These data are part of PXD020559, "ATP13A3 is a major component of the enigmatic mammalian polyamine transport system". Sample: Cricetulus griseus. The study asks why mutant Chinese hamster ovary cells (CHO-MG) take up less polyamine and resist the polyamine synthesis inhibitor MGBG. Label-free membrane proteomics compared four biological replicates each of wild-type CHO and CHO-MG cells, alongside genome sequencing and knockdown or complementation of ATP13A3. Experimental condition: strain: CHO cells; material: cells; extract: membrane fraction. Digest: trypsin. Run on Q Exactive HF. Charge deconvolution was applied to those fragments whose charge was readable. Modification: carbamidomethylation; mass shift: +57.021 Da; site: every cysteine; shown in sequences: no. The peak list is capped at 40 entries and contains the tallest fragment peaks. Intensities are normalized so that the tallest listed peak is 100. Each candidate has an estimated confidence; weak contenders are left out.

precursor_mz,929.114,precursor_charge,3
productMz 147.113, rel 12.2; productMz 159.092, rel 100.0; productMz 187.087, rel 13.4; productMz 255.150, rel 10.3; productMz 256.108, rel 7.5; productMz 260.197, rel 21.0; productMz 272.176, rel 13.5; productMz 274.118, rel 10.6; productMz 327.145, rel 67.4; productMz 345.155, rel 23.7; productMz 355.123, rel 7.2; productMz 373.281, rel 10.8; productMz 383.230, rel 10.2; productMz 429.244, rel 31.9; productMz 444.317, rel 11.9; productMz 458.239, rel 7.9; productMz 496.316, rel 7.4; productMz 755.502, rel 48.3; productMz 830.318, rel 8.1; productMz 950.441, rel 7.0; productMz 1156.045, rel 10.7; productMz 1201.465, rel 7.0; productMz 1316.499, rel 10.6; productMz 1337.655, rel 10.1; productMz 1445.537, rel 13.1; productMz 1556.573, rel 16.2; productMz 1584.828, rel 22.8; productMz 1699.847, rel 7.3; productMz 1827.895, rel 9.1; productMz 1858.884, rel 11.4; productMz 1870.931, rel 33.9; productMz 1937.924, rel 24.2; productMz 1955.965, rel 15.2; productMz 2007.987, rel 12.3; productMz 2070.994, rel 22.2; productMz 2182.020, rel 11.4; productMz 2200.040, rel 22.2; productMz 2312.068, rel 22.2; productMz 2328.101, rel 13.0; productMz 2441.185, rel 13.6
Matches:
* ASWLQEDQQDAEEDRNDPTLAILK, high
Modifications: none; Chemical formula: C118H185N33O45; Bonds covered: 13 of 23; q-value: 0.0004; Organism: Cricetulus griseus; Neutral mass: 2784.320 Da; Residues whose order the peaks leave open: A1-W3, A11-D17, P18-L20
Fragment assignments: 147.113 is y1 | 159.092 is immonium W | 256.108 is SW-H2O internal | 260.197 is y2 | 274.118 is SW internal | 327.145 is b3-H2O | 345.155 is b3 | 373.281 is y3 | 383.230 is PTLA internal | 444.317 is y4 | 458.239 is b4 | 496.316 is PTLAI internal | 755.502 is y7 | 1156.045 is y20-NH3^2 | 1584.828 is y14 | 1699.847 is y15 | 1827.895 is y16 | 1955.965 is y17 | 2070.994 is y18 | 2182.020 is y19-H2O | 2200.040 is y19 | 2328.101 is y20 | 2441.185 is y21